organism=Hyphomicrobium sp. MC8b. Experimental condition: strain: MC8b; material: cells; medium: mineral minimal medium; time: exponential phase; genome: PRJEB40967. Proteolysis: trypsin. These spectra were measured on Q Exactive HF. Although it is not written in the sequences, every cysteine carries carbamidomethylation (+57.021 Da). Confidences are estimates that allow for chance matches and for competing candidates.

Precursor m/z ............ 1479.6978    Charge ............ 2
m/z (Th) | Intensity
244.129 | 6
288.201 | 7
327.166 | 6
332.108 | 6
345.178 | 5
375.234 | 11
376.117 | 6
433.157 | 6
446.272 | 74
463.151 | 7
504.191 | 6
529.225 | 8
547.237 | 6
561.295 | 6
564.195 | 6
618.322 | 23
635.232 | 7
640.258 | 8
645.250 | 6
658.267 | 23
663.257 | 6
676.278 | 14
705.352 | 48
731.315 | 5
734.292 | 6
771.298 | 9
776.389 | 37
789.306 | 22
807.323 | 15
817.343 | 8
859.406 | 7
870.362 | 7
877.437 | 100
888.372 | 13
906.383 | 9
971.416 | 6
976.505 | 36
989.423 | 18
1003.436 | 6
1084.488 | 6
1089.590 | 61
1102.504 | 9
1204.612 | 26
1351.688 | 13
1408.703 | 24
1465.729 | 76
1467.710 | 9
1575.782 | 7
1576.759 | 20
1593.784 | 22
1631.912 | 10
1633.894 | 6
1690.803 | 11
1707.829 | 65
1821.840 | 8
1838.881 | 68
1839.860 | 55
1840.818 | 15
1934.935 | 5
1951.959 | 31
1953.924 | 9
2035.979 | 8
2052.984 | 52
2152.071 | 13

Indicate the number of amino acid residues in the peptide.
Residue count: 29.

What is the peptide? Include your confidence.
  TAATSDEMVTLMNQGGFDLVTASGDASLR | 0.99

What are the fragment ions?
y9+ 877.44 | y15+ 1465.73 | y4+ 446.27 | y18+ 1838.88 | y17+ 1707.83 | y11+ 1089.59 | y20+ 2052.98 | y7+ 705.35 | y8+ 776.39 | y10+ 976.51 | y19+ 1951.96 | y12+ 1204.61 | y14+ 1408.70 | y6+ 618.32 | b7-H2O+ 658.27 | y16+ 1593.78 | b8-H2O+ 789.31 | y16-NH3+ 1576.76 | b10-H2O+ 989.42 | b8+ 807.32 | b7+ 676.28 | y13+ 1351.69 | y21+ 2152.07 | b9-H2O+ 888.37 | y17-NH3+ 1690.80 | y3+ 375.23 | b9+ 906.38 | b11-H2O+ 1102.50 | y18-NH3+ 1821.84 | b6-H2O+ 529.23 | y20-NH3+ 2035.98 | y2+ 288.20 | y16-H2O+ 1575.78 | int(SDEM) 463.15 | y5+ 561.30 | b6+ 547.24 | b3+ 244.13 | int(SDE) 332.11 | int(DEM) 376.12 | b4-H2O+ 327.17 | int(TSDE) 433.16 | b4+ 345.18 | y19-NH3+ 1934.94